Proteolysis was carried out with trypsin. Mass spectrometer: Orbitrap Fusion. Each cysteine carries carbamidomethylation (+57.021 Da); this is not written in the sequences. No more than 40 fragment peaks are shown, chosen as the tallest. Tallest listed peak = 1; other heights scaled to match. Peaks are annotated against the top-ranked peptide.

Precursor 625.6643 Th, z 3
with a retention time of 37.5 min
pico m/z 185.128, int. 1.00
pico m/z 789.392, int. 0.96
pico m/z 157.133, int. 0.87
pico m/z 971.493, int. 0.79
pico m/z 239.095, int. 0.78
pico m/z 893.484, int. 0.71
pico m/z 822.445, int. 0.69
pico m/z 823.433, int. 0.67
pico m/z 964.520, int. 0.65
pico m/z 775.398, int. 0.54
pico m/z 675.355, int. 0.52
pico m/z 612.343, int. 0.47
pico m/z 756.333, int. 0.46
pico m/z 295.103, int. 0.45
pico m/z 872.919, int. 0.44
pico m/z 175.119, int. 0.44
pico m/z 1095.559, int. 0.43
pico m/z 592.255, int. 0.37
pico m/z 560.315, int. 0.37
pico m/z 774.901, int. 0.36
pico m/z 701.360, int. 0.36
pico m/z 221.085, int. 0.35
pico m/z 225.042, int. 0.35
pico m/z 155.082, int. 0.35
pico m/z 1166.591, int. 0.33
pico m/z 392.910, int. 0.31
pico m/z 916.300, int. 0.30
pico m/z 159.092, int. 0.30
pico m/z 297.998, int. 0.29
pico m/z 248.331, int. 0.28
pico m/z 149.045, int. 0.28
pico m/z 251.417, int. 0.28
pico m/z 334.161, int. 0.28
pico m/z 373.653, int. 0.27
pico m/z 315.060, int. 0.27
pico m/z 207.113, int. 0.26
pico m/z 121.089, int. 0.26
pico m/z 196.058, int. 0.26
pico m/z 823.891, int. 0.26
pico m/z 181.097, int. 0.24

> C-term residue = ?
R = arginine.

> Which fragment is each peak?
185.13 b2, 789.39 y16^2, 157.13 a2, 893.48 y8, 822.45 y7, 964.52 y9, 175.12 y1, 1095.56 y10, 560.32 y5, 1166.59 y11

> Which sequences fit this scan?
ALLPGEGAAMAAYVAEGKR, very high, 99%

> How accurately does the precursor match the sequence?
The expected m/z is 625.6646, making the error -0.5 ppm.

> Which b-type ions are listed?
b2.